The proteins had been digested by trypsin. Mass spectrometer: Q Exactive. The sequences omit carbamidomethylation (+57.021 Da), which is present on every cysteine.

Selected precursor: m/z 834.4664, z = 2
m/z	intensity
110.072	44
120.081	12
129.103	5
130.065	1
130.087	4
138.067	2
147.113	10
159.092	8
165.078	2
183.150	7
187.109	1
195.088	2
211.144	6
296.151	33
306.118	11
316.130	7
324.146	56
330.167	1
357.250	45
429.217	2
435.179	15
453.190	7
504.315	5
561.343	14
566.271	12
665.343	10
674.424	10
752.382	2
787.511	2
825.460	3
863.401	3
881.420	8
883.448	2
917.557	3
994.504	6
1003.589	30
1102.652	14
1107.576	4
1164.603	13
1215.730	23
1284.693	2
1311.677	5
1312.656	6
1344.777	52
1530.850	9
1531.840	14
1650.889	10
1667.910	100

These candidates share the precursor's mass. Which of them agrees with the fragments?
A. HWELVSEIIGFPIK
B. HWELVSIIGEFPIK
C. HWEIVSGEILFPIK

A, peptide HWELVSEIIGFPIK. Match counts for b and y ions: 21 for A, 15 for B and 15 for C.

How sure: 90%
Explained peaks:
Imm-H	110.07
Imm-F	120.08
y1-H2O	129.10
y1-NH3	130.09
y1	147.11
Imm-W	159.09
int(PI-CO)	183.15
int(VS)	187.11
int(PI)	211.14
a2	296.15
int(WE)	316.13
b2	324.15
int(SEI)	330.17
y3	357.25
int(WEL)	429.22
b3-H2O	435.18
b3	453.19
y4	504.32
y5	561.34
b4	566.27
b5	665.34
y6	674.42
b6	752.38
y7	787.51
prec-H2O++	825.46
b7-H2O	863.40
b7	881.42
b8	994.50
y9	1003.59
y10	1102.65
b9	1107.58
b10	1164.60
y11	1215.73
b11	1311.68
y12	1344.78
y13	1530.85
y13 isotope	1531.84
prec	1667.91